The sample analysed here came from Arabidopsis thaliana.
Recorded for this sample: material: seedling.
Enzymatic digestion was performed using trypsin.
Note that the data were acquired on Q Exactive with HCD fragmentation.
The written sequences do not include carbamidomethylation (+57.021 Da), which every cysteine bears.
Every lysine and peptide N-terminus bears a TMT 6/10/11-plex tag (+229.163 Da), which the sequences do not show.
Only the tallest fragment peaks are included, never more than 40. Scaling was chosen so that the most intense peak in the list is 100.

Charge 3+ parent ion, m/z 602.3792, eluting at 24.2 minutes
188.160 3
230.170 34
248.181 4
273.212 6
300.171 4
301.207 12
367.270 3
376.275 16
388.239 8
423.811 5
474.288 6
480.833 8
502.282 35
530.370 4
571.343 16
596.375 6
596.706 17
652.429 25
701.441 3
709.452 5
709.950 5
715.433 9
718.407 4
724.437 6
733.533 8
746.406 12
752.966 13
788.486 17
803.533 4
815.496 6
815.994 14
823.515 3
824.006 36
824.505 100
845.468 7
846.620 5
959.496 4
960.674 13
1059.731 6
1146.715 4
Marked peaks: [(502.282, "b3"), (230.170, "tag ion"), (652.429, "y7²⁺"), (596.706, "prec-NH3³⁺"), (376.275, "y1"), (752.966, "y9²⁺"), (746.406, "b5"), (301.207, "b1"), (715.433, "b9²⁺"), (733.533, "y2"), (388.239, "b2"), (480.833, "y4²⁺"), (845.468, "b6"), (273.212, "a1"), (1059.731, "y5"), (596.375, "prec-H2O³⁺"), (474.288, "a3"), (423.811, "y3²⁺"), (709.950, "y8²⁺ isotope"), (709.452, "y8²⁺"), (846.620, "y3"), (718.407, "a5"), (530.370, "y5²⁺"), (367.270, "y2²⁺")]
Best match: ASNPFVNLKK, 99%
Modifications: only the fixed ones; Monoisotopic mass: 1804.1179 Da; Precursor mass error: -1.2 ppm; Explained intensity: 52%; Backbone bonds with an ion: 8 of 9; Measured neutral mass: 1804.116 Da